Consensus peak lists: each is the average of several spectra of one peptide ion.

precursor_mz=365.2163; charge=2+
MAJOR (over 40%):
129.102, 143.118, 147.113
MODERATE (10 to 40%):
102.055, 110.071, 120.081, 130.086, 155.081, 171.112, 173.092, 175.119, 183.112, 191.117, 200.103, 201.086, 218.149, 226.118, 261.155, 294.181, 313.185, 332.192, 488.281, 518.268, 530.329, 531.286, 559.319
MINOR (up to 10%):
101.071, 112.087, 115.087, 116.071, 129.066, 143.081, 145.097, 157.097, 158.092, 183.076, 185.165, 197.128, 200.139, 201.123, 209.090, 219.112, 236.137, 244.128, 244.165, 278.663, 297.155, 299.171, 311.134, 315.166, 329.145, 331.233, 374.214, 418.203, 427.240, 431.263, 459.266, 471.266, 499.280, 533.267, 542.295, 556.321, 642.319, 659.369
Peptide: AVAGVANK
Certainty: 0.99
Other possibilities: none found
Mods: none
Formula: C31H56N10O10
Theoretical neutral mass: 728.4181 Da
What each peak is: 129.102 y1-H2O | 130.086 y1-NH3 | 143.118 a2 | 147.113 y1 | 171.112 b2 | 244.128 y2-NH3 | 261.155 y2 | 299.171 b4 | 315.166 y3-NH3 | 332.192 y3 | 431.263 y4 | 488.281 y5 | 542.295 y6-NH3 | 559.319 y6

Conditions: Organism(s): Escherichia coli. Acquired with HCD fragmentation.